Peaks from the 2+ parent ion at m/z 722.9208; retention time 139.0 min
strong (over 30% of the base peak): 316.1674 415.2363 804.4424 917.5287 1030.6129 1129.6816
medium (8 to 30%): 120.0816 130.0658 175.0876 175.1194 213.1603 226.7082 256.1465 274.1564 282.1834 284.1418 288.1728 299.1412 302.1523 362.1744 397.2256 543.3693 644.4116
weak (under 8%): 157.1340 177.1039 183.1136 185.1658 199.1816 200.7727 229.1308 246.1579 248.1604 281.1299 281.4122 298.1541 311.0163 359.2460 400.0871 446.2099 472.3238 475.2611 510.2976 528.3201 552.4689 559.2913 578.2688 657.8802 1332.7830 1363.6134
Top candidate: IW[Oxidation]VLIC[Carbamidomethyl]TALLAR
Estimated confidence: more likely than not, 75%
Measured neutral mass: 1443.827 Da
Marked peaks:
175.12	y1
185.17	int(VL-CO)
213.16	int(VL)
229.13	y2-NH3
246.16	y2
274.16	int(W[Oxidation]V-CO)
288.17	a2
298.15	b2-H2O
302.15	int(W[Oxidation]V)
316.17	b2
359.25	y3
397.23	b3-H2O
415.24	b3
446.21	int(IC[Carbamidomethyl]TA)
472.32	y4
528.32	b4
543.37	y5
644.41	y6
804.44	y7
917.53	y8
1030.61	y9
1129.68	y10

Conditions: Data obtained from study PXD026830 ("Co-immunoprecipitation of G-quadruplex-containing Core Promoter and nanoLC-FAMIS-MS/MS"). Material from Homo sapiens was analysed. Sample conditions: strain: HEK293T; material: nuclear extract; extract: pull-down with biotinylated G4-containing core promoter DNA; treatment: TMPyP4; dose: 20 µM. Protein digestion was performed with trypsin. Spectra were recorded on Orbitrap Exploris 480 using HCD fragmentation.